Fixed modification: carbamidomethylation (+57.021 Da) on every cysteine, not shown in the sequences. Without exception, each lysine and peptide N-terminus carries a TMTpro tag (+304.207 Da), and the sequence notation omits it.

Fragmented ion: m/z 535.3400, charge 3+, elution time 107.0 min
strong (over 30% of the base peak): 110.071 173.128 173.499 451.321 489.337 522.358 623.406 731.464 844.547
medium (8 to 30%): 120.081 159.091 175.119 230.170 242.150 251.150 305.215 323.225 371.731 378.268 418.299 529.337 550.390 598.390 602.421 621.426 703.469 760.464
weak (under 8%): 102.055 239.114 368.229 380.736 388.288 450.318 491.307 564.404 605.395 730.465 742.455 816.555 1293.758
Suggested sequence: LALELHTAK
Certainty: 99%
PTMs: only the fixed ones | Formula: C61[13C]14H128N14[15N]4O19 | Precursor mass error: +1.7 ppm | Precursor neutral mass: 1602.998 Da | Residues whose order the peaks leave open: none
Explained peaks: H immonium 110.071, b4 731.464, y1 451.321, y3 623.406, b5 844.547, y2 522.358, b2 489.337, y4-H2O++ 371.731, b3 602.421, b1 418.299, cleaved tag 305.215, precursor-H2O+++ 529.337, LH internal 251.150, a4 703.469, y4 760.464, y4++ 380.736, E immonium 102.055, b6++ 491.307, HT internal 239.114, a5 816.555, y4-H2O 742.455, y3-H2O 605.395

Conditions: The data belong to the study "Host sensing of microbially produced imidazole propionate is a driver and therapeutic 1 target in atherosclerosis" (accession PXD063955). Organism(s): Mus musculus. The protease here was trypsin. Acquisition: HCD on Orbitrap Fusion.